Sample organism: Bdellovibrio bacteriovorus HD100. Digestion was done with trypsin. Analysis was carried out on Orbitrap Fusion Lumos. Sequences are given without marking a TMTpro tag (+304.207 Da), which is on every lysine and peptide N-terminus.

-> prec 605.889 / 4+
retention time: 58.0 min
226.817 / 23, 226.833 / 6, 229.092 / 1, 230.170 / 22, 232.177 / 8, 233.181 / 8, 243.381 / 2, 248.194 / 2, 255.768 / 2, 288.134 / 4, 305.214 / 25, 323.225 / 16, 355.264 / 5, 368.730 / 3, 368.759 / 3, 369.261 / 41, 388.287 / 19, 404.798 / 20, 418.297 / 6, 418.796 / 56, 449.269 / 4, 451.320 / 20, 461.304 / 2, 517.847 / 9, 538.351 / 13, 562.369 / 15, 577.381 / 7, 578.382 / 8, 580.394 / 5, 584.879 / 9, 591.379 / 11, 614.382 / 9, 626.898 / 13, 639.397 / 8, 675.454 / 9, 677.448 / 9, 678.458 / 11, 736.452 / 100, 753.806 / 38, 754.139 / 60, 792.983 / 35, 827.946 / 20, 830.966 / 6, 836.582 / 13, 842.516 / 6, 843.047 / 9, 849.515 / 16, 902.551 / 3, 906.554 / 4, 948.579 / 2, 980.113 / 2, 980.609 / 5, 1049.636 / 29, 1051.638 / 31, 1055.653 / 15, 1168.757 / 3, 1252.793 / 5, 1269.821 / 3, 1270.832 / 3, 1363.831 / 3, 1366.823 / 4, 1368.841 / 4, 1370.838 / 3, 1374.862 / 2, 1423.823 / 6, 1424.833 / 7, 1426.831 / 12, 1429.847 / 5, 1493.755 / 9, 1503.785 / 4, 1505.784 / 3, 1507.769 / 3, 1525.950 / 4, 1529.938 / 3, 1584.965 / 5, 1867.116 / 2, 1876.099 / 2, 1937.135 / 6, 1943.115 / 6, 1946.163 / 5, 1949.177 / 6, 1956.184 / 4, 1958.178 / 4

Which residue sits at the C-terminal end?
It is lysine (K).

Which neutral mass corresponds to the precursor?
In daltons, 2419.527, from (m/z − 1.00728) × 4.

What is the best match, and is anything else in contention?
KVPTFAKPTSK (very high, 99%)

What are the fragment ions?
305.214 is tag ion; 368.730 is y4++; 369.261 is b1++; 418.796 is b2++; 451.320 is y1; 517.847 is b4++; 538.351 is y2; 562.369 is b7+++; 584.879 is y5++; 591.379 is b5++; 626.898 is b6++; 639.397 is y3; 736.452 is y4; 792.983 is y9++; 836.582 is b2; 842.516 is y10++; 843.047 is b7++; 849.515 is int(PTFAK); 1168.757 is y5; 1252.793 is b6; 1368.841 is y7-H2O; 1584.965 is y9

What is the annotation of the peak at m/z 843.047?
That peak, m/z 843.047, is b7++: the first 7 residues (KVPTFAK), charge 2+.